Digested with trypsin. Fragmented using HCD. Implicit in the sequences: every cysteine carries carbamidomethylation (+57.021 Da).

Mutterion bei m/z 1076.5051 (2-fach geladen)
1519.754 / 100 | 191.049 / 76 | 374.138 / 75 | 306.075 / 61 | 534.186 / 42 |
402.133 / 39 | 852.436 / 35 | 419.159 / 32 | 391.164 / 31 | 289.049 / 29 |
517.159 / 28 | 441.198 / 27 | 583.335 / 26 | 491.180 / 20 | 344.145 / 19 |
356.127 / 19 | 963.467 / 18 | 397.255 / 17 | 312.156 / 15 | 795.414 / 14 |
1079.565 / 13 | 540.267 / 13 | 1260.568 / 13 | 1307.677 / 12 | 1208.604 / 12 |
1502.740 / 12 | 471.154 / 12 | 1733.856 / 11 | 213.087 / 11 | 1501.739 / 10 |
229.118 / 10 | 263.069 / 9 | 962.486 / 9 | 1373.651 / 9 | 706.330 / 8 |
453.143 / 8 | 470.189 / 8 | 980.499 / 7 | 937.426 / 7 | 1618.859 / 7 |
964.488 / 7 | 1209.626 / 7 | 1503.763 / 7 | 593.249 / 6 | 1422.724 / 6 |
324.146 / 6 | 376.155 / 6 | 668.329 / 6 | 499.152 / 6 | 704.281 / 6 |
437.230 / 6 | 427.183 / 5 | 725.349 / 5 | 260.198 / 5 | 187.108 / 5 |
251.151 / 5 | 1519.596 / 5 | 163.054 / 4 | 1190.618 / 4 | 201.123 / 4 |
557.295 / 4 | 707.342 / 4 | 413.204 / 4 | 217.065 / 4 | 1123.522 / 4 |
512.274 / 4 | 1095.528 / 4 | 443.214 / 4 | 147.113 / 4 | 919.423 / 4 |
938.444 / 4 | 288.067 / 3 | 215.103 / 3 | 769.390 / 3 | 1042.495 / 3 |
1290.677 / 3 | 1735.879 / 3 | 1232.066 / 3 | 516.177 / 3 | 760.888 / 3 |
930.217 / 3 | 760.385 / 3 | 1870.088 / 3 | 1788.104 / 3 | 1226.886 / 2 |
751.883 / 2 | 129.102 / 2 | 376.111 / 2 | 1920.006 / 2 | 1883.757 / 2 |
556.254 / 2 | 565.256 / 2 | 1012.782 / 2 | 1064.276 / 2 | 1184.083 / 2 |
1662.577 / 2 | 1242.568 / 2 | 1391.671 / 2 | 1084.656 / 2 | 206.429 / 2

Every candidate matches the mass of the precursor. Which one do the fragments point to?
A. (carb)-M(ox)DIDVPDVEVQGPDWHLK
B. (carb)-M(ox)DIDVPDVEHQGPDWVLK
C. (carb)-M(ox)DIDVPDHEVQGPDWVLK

A; (carb)-M(ox)DIDVPDVEVQGPDWHLK. b and y ion matches: 17 for A, 13 for B and 11 for C.

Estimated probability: 99%
What each peak is: 129.102 = y1-H2O; 147.113 = y1; 163.054 = a1; 187.108 = int(DV-CO); 191.049 = b1; 201.123 = int(DI-CO); 213.087 = int(PD); 215.103 = int(DV); 229.118 = int(DI); 251.151 = int(HL); 260.198 = y2; 288.067 = b2-H2O; 306.075 = b2; 312.156 = int(DVP); 324.146 = int(WH); 344.145 = int(DID); 391.164 = a3; 397.255 = y3; 419.159 = b3; 427.183 = int(DVPD); 437.230 = int(WHL); 441.198 = int(PDVE); 443.214 = int(DIDV); 470.189 = b4-CH4SO; 516.177 = b4-H2O; 534.186 = b4; 540.267 = int(PDVEV); 583.335 = y4; 668.329 = int(PDVEVQ); 760.385 = y13++; 760.888 = y13++ isotope; 795.414 = y6; 852.436 = y7; 962.486 = y8-H2O; 963.467 = y8-NH3; 980.499 = y8; 1079.565 = y9; 1208.604 = y10; 1307.677 = y11; 1501.739 = y13-H2O; 1502.740 = y13-NH3; 1519.754 = y13; 1733.856 = y15